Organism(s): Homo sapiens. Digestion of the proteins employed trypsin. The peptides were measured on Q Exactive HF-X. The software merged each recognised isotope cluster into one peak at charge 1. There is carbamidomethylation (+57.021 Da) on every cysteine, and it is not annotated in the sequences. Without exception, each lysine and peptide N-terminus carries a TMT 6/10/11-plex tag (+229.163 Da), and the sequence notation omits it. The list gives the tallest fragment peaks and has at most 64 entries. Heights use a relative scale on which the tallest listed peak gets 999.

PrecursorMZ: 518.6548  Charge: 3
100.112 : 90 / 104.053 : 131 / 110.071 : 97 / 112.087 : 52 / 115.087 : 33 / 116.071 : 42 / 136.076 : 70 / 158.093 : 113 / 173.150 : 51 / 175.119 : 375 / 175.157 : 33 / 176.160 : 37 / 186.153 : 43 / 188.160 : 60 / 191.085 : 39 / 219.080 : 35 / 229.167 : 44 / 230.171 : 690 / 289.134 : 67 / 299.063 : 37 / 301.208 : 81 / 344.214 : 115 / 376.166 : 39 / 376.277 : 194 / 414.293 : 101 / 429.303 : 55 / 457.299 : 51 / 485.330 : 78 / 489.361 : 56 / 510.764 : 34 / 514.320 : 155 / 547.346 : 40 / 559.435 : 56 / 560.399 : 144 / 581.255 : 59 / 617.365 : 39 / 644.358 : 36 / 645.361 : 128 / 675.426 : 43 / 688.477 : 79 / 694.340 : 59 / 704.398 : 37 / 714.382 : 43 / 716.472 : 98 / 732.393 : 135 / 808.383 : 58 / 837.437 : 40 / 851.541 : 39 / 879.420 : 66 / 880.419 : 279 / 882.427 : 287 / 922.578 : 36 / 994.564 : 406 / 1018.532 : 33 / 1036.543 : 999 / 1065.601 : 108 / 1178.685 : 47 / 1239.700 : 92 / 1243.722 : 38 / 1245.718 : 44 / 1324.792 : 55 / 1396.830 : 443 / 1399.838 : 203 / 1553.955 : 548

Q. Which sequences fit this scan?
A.
1) KEYDALK: 99%

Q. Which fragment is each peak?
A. 136.08 [Imm-Y]; 230.17 [tag ion]; 376.28 [y1]; 489.36 [y2]; 559.44 [a1]; 560.40 [y3]; 675.43 [y4]; 688.48 [a2]; 716.47 [b2]; 851.54 [a3]; 994.56 [b4]; 1065.60 [b5]; 1178.69 [b6]; 1553.96 [prec]

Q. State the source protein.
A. Leucine-rich repeat-containing protein 59 (LRRC59, Q96AG4), residues 201 to 207.

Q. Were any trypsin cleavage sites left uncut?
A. The count is 1, after K1.

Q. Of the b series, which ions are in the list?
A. b2, b4, b5 and b6.